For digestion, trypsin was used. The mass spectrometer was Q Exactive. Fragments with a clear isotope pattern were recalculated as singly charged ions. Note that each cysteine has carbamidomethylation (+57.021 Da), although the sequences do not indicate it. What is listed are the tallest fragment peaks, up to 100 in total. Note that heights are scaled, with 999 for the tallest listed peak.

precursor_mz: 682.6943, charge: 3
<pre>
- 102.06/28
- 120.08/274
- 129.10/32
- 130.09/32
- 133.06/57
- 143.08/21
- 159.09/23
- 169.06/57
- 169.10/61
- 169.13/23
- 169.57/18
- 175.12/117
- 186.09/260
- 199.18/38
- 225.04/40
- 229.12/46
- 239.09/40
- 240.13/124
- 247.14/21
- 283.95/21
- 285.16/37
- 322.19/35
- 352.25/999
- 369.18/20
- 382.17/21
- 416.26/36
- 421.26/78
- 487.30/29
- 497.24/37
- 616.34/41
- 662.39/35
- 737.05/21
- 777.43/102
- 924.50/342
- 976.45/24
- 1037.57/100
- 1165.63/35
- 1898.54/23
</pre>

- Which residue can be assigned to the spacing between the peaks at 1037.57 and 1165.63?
  Peak-to-peak difference 128.06; matches glutamine (Q), residue mass 128.06.

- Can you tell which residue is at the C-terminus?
  Arginine (R).

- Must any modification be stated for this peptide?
  No, nothing to report.

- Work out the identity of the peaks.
  924.50 = y7+ | 120.08 = immonium F | 186.09 = b2+ | 240.13 = internal PAA | 175.12 = y1+ | 777.43 = y6+ | 1037.57 = y8+ | 421.26 = y3+ | 169.10 = internal PA | 169.06 = b2-NH3+ | 229.12 = internal VE | 285.16 = b3+ | 497.24 = internal PAAEQ | 322.19 = y2+ | 662.39 = y5+ | 1165.63 = y9+ | 102.06 = immonium E | 143.08 = internal AA | 247.14 = internal VF

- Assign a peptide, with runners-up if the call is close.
  GQVEVPAAEQLFDQIVFR
Confidence in the match: confident, 99%
Not ruled out: -

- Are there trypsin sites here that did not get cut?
  There are none.

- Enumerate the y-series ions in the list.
  y1, y2, y3, y5, y6, y7, y8 and y9.

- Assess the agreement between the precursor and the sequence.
  We calculate m/z 682.6933, so the error is +1.4 ppm.